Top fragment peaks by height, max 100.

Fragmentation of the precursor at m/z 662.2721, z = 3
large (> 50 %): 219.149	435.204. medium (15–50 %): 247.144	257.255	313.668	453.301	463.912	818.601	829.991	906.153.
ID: FVM(ox)PHEC(cam)DC(cam)GSTLGC(cam)AK (0.60)
Identified fragments:
* 219.15 = a2
* 247.14 = b2
* 435.20 = y4

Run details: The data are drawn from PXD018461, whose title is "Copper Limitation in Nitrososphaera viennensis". The sample material stems from Nitrososphaera viennensis EN76. Experimental condition: strain: EN76; material: cells; treatment: copper limitation (TETA chelator); time: 13 days; extract: TRIzol protein extract. Protease used: trypsin. MS used: Q Exactive Plus. Peaks come from MaxQuant's processed lists, in which most multiply charged fragments are given as 1+.